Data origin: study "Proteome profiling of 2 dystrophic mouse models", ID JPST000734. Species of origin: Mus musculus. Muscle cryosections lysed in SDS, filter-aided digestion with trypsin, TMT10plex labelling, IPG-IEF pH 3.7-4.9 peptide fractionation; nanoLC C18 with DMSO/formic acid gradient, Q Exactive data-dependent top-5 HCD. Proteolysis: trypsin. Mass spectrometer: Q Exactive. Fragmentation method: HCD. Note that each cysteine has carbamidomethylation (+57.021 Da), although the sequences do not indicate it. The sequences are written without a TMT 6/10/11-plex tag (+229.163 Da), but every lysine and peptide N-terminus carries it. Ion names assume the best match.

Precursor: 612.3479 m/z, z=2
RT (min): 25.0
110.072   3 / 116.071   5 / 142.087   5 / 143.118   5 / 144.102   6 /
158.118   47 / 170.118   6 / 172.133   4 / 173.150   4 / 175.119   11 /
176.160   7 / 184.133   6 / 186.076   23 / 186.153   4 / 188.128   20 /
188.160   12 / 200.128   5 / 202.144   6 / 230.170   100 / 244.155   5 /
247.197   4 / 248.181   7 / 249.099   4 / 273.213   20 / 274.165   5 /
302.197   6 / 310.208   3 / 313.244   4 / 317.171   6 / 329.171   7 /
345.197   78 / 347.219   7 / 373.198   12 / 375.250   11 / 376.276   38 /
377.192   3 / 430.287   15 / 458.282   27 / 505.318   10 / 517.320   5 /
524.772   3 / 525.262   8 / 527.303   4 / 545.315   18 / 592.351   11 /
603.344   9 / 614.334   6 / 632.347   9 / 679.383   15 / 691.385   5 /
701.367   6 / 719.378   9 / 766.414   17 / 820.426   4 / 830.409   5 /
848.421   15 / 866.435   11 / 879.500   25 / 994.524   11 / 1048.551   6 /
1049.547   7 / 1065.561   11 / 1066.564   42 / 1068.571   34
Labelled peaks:
| m/z | ion |
|---|---|
| 230.170 | whole tag |
| 345.197 | b1 |
| 376.276 | y1 |
| 430.287 | a2 |
| 458.282 | b2 |
| 505.318 | y2 |
| 517.320 | a3 |
| 527.303 | b3-H2O |
| 545.315 | b3 |
| 592.351 | y3 |
| 603.344 | prec-H2O++ |
| 614.334 | b4-H2O |
| 632.347 | b4 |
| 679.383 | y4 |
| 691.385 | a5 |
| 701.367 | b5-H2O |
| 719.378 | b5 |
| 766.414 | y5 |
| 820.426 | a6 |
| 830.409 | b6-H2O |
| 848.421 | b6 |
| 879.500 | y6 |
Assignment: DLSSSEK
Estimated probability: 0.99
Formula: C46[13C]8H92N10[15N]2O19
Intensity explained: 51%
Backbone bonds with an ion: 6 of 6
From protein: Dynactin subunit 1 (Dctn1, O08788)
Position in protein: 379-385
Taxon: Mus musculus
Measured neutral mass: 1222.681 Da
Order not fixed by the main ion series: none